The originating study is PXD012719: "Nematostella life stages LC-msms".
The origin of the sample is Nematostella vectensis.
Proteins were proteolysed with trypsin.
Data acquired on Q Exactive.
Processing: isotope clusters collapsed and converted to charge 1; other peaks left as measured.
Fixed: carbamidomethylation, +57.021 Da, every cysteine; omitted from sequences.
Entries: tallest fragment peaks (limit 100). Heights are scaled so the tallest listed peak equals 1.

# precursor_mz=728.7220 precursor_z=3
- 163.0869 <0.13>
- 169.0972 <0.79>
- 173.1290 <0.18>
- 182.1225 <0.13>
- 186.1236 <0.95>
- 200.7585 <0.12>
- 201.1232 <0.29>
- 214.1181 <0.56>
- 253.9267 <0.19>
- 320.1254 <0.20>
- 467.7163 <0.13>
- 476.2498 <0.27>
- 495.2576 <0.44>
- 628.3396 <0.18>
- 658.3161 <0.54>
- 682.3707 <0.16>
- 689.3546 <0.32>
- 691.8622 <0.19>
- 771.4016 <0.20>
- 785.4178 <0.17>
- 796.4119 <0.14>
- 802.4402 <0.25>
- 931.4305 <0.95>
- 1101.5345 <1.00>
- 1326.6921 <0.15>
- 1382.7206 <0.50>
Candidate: NVSAFVAIPAIGICIYNAYK
ID confidence: highly likely, 90%
PTMs: only the fixed ones
Monoisotopic mass: 2183.1449 Da
Precursor mass error: -0.3 ppm
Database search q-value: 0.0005
Protein's organism: Nematostella vectensis
Order taken from the database: N1-V2, S3-A7, P9-I11, G12-I13, N17-K20
Ion assignments: y9 at 1101.53; y7 at 931.43; a2 at 186.12; int. PA at 169.10; b2 at 214.12; y5 at 658.32; y12 at 1382.72; y4 at 495.26; b7 at 689.35; b8 at 802.44; y6 at 771.40; y12^2 at 691.86; b8-NH3 at 785.42